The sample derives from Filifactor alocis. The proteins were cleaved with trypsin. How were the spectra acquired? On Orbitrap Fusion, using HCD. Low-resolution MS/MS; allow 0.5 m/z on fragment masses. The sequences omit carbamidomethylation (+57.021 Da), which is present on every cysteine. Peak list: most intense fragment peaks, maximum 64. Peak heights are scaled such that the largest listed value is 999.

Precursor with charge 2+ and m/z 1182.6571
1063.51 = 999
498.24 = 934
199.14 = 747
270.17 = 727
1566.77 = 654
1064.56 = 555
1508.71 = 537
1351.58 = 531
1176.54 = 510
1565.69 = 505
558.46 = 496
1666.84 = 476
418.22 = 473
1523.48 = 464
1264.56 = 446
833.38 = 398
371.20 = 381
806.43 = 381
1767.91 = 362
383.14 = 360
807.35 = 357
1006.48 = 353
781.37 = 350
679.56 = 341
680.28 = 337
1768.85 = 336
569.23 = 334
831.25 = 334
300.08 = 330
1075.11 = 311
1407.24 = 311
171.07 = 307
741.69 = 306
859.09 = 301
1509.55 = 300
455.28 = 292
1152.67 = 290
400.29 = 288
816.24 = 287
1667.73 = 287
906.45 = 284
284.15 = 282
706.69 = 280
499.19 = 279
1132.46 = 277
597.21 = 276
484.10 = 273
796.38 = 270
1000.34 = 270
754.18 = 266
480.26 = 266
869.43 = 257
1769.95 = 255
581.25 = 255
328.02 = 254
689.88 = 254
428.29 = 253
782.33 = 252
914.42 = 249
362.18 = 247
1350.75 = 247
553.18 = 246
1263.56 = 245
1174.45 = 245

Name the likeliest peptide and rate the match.
VVALDVTTGGTSSIGTVQFIGTIK (prob. 99%)

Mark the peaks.
- 171.07: a2
- 199.14: b2
- 270.17: b3
- 383.14: b4
- 400.29: y4-H2O
- 418.22: y4
- 480.26: b5-H2O
- 498.24: b5
- 499.19: b5+i
- 597.21: b6
- 680.28: b7-H2O
- 781.37: b8-H2O
- 806.43: y7
- 1006.48: y9
- 1063.51: y10
- 1064.56: y10+i
- 1176.54: y11
- 1263.56: y12
- 1350.75: y13
- 1508.71: y15
- 1509.55: y15+i
- 1565.69: y16
- 1666.84: y17
- 1667.73: y17+i
- 1767.91: y18
- 1768.85: y18+i

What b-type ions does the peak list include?
b2, b3, b4, b5 and b6.

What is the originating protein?
SLH domain-containing protein (HMPREF0389_01571, D6GTY1), residues 302 to 325.

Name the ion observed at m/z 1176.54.
The ion observed at m/z 1176.54 is y11. It represents the last 11 residues (IGTVQFIGTIK), charge 1+.